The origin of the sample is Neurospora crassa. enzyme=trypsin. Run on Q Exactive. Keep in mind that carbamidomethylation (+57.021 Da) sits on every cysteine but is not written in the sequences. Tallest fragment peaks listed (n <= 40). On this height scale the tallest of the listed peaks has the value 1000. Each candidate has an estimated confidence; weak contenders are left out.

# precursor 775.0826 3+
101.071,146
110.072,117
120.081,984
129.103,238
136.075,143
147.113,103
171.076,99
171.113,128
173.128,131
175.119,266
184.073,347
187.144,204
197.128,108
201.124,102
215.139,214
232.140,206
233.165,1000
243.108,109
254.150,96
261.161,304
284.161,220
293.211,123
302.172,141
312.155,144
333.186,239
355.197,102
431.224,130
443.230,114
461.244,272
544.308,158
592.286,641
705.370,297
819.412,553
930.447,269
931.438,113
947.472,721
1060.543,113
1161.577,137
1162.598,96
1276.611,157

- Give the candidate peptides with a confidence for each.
  FITSLASLTLDTIQNLMQTGR
Reliability: 0.99
Runners-up: none

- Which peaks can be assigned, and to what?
  101.071 -> Q immonium, 120.081 -> F immonium, 173.128 -> SL-CO internal, 175.119 -> y1, 187.144 -> IT-CO internal, 197.128 -> IT-H2O internal, 201.124 -> SL internal, 215.139 -> IT internal, 232.140 -> y2, 233.165 -> a2, 243.108 -> QN internal, 261.161 -> b2, 284.161 -> ITS-H2O internal, 302.172 -> ITS internal, 333.186 -> y3, 431.224 -> b4-H2O, 443.230 -> y4-H2O, 461.244 -> y4, 544.308 -> b5-H2O, 592.286 -> y5, 705.370 -> y6, 819.412 -> y7, 930.447 -> y8-NH3, 947.472 -> y8, 1060.543 -> y9, 1276.611 -> y11

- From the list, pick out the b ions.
  b2.

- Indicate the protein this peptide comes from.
  Uncharacterized protein (NCU07283, Q7S984), residues 355 to 375.

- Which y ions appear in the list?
  y1, y2, y3, y4, y5, y6, y7, y8, y9 and y11.

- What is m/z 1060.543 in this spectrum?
  The signal at m/z 1060.543 corresponds to y9, namely the last 9 residues (IQNLMQTGR), charge 1+.